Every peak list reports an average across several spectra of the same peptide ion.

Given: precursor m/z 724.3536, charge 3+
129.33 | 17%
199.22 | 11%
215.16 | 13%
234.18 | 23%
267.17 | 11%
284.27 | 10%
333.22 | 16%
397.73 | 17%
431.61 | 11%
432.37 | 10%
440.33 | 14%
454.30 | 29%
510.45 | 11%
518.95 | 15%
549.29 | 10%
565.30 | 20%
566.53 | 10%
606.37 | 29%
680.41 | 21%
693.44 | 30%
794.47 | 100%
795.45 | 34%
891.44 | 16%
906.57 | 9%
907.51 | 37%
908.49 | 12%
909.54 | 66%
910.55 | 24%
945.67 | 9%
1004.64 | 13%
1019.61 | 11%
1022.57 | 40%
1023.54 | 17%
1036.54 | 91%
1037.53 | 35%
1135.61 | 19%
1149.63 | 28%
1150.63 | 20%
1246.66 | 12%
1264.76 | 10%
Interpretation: HELGQDNIEILDTSGSEVSK
ID confidence: 99%
PTMs: none; Formula: C90H147N25O37; Calculated monoisotopic mass: 2170.0390 Da; Intensity explained: 85%; Backbone bonds with an ion: 13 of 19
Fragment ions: 794.47 = y_8 | 1036.54 = b_9 | 909.54 = y_9 | 1022.57 = y_10 | 907.51 = b_8 | 1037.53 = b_9 M+1 | 795.45 = y_8 M+1 | 693.44 = y_7 | 454.30 = b_8++ | 606.37 = y_6 | 1149.63 = b_10 | 910.55 = y_9 M+1 | 234.18 = y_2 | 680.41 = b_6 | 565.30 = b_5 | 1150.63 = b_10 M+1 | 1135.61 = y_11 | 1023.54 = y_10 M+1 | 397.73 = b_7++ or y_8++ | 891.44 = y_9-H2O | 333.22 = y_3 | 518.95 = b_9++ | 908.49 = b_8 M+1 | 1246.66 = y_12-H2O | 267.17 = b_2 | 1019.61 = b_9-NH3 | 1264.76 = y_12 | 549.29 = y_5

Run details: The sample originates from Zea mays. Fragmentation method: HCD. Expect fragment mass errors of up to 0.5 m/z.